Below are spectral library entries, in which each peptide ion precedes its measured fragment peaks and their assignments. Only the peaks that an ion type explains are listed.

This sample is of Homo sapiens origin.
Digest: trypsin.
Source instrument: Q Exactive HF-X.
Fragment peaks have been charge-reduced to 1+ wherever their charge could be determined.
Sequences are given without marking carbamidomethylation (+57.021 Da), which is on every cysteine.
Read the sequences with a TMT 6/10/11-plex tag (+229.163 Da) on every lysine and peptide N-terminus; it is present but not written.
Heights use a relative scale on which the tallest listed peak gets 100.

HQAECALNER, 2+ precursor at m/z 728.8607
101.071	5	Q immonium
110.071	5	H immonium
112.087	9	R-NH3 immonium
175.119	52	y1
230.170	100	tag ion
339.234	22	a1
367.229	52	b1
401.178	10	y3-NH3
463.722	11	b6++
495.288	20	b2
695.368	13	b4
762.357	13	y6
855.398	30	b5
891.399	7	y7
898.442	5	a6
926.433	15	b6
962.437	27	y8
1039.515	5	b7
1072.484	5	y9-H2O
1073.467	10	y9-NH3
1090.496	31	y9
Match probability: 99%

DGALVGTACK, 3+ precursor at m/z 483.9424
133.043	15	C(cam) immonium
230.170	74	tag ion
268.657	10	y2++
374.204	6	y5-H2O++
376.276	66	y1
402.219	8	b2
445.261	15	a3
473.255	68	b3
536.306	63	y2
558.346	19	a4
586.340	100	b4
607.343	21	y3
685.408	14	b5
742.430	17	b6
747.401	9	y5-H2O
765.411	11	y5
Match probability: 99%

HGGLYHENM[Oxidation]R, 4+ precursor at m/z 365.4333
102.055	7	E immonium
110.071	100	H immonium
112.087	5	R-NH3 immonium
136.076	39	Y immonium
157.108	3	y1-H2O
158.092	5	y1-NH3
175.119	21	y1
184.118	24	b1++
212.629	4	b2++
230.170	28	tag ion
241.140	8	b3++
258.156	5	y2-CH4SO
367.229	6	b1
372.199	12	y3-CH4SO
481.272	19	b3
501.242	20	y4-CH4SO
565.240	2	y4
566.361	20	a4
594.356	24	b4
638.301	20	y5-CH4SO
729.425	6	a5
757.419	8	b5
801.364	7	y6-CH4SO
866.483	13	a6
894.480	3	b6
1023.521	3	b7
Match probability: 99%